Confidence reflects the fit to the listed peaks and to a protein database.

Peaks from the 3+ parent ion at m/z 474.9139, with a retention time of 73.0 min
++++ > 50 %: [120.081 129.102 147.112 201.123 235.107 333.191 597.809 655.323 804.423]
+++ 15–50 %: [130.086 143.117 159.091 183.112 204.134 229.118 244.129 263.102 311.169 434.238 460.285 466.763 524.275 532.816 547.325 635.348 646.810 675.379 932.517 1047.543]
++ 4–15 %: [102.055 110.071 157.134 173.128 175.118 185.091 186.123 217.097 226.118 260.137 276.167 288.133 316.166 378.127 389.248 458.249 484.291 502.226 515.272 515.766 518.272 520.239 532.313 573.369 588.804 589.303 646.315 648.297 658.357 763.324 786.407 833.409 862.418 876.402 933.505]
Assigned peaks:
147.112,y1
333.191,y2
434.238,y3
547.325,y4
675.379,y5
804.423,y6
932.517,y7
466.763,y7++
1047.543,y8
524.275,y8++
597.809,y9++
655.323,y10++
229.118,b2
876.402,b7
129.102,y1-H2O
130.086,y1-NH3
316.166,y2-NH3
658.357,y5-NH3
786.407,y6-H2O
458.249,y7-NH3++
515.272,y8-H2O++
515.766,y8-NH3++
588.804,y9-H2O++
646.315,y10-H2O++
646.810,y10-NH3++
201.123,a2
235.107,internal DF-CO
244.129,internal DK
260.137,internal TW-CO
263.102,internal DF
288.133,internal TW
378.127,internal DFD
520.239,internal FDKE
102.055,imm. E
120.081,imm. F
159.091,imm. W
Candidate: LDFDKEQITWK (prob. 99%)
PTMs: none
Precursor error: +0.6 ppm
Matched intensity: 77%
Cleavages seen: 10 of 10
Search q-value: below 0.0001
Source protein: formate--tetrahydrofolate ligase (Mp_7g15390, A0AAF6BZV5)
Location: 220-230
Observed mass: 1421.720 Da

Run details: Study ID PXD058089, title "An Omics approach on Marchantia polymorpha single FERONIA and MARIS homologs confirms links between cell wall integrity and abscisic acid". This one is from Marchantia polymorpha. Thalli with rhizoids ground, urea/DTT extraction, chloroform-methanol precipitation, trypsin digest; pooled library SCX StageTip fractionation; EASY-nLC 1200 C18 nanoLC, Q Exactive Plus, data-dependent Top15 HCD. Recorded for this sample: run type: fraction series; material: thallus with rhizoids; pooled conditions: Tak-1, Tak-2, Mpfer-1, Mpmri-1; extract: strong cation exchange fractionation; fraction: SCX fraction 8. Peptides were generated by digestion with trypsin. These are HCD spectra acquired on Q Exactive Plus.